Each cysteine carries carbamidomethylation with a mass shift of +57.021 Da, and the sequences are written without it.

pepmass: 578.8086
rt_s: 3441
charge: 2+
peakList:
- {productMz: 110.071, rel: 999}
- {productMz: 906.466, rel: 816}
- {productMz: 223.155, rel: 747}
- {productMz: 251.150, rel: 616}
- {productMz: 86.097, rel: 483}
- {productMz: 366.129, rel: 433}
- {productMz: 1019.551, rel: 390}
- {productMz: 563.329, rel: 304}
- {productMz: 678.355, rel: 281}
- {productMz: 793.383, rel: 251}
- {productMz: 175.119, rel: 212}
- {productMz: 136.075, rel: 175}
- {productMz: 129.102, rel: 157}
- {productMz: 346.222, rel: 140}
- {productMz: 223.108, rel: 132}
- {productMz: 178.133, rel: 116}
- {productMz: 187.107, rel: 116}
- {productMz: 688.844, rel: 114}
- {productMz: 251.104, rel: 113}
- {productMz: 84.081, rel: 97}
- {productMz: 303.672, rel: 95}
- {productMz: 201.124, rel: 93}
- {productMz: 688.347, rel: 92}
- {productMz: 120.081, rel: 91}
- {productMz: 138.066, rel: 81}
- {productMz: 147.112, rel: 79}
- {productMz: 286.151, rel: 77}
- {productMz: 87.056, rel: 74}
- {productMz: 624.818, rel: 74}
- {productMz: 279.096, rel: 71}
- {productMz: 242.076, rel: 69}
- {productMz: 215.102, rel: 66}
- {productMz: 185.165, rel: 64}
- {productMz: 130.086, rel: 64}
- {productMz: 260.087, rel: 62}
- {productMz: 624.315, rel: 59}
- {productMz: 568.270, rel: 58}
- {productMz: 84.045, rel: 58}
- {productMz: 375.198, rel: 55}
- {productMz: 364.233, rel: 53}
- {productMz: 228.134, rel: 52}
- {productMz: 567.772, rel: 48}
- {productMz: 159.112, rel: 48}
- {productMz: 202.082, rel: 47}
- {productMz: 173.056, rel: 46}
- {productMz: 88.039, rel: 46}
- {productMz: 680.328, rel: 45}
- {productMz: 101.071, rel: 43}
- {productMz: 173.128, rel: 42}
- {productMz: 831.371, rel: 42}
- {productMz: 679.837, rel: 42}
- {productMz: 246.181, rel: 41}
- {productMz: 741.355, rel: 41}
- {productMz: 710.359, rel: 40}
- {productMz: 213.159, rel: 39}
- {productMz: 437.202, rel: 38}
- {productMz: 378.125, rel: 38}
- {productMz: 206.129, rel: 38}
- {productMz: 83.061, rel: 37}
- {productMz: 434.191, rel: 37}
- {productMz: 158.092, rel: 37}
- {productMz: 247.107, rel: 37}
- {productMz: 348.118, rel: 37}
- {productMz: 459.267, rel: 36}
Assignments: 175.119 = y1+ +R, 563.329 = y4+ +FIQ, 678.355 = y5+ +D, 793.383 = y6+ +D, 906.466 = y7+ +I, 1019.551 = y8+ +L, 251.150 = b2+ +HL, 364.233 = b3+ +I, 741.355 = b6+ +DDF, 158.092 = y1-NH3+, 286.151 = y2-NH3+, 346.222 = b3-H2O+, 223.155 = a2+, 84.045 = Imm-Q-NH3, 86.097 = Imm-L/I, 88.039 = Imm-D, 101.071 = Imm-Q, 110.071 = Imm-H, 120.081 = Imm-F
Possible sequences: {"HLIDDFIQR": "99%"}
Chemical formula: C52H81N15O15 | Mass error: -0.9 ppm | Share of listed intensity explained: 62% | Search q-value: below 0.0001 | Stretches of unproven order: I7-Q8

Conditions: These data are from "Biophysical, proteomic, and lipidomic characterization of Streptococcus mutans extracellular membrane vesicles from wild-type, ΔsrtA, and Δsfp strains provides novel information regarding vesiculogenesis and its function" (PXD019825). In terms of species, the sample is from Streptococcus mutans serotype C. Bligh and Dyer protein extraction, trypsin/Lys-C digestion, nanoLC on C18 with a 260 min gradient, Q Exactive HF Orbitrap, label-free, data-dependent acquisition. The sample: material: cytoplasmic membrane; medium: Terleckyj defined medium; genotype: wild type. Cleavage enzyme: trypsin. Measured on Q Exactive HF.